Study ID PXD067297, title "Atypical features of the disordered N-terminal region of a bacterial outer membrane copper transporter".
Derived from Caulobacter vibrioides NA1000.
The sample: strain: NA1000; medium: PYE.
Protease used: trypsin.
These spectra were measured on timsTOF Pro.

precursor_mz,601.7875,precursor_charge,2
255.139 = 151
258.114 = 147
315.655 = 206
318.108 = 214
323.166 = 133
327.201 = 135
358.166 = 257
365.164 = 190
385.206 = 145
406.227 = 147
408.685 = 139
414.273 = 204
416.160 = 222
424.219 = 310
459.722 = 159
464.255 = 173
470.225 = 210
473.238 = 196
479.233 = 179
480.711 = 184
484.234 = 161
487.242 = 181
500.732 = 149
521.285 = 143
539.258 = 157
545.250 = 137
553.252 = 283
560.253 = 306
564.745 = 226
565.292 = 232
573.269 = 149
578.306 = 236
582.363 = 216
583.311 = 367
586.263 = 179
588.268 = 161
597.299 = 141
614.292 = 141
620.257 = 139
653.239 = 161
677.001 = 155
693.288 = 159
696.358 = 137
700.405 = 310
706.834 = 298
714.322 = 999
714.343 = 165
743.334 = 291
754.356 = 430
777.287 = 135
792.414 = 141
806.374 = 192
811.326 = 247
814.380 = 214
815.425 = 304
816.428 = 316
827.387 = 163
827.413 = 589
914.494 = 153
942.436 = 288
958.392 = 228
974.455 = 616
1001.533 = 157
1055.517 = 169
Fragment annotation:
974.455: y9
484.234: b5
583.311: b6 +V
743.334: b7 +C[Carbamidomethyl]
814.380: b8 +A
942.436: b9 +Q
1055.517: b10 +I
565.292: b6-18
Sequence: DLPTGVC[Carbamidomethyl]AQIE 99%
Modifications: carbamidomethylation on C7
Theoretical neutral mass: 1201.5649 Da
Error: -3.7 ppm
Share of listed intensity explained: 16%
Backbone bonds with an ion: 7 of 10
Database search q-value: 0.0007
Protein: Aldo-keto reductase family protein (CCNA_02590, A0A0H3C9H2)
Protein positions: 270-280
Taxon: Caulobacter vibrioides
Termini: one end was not made by the enzyme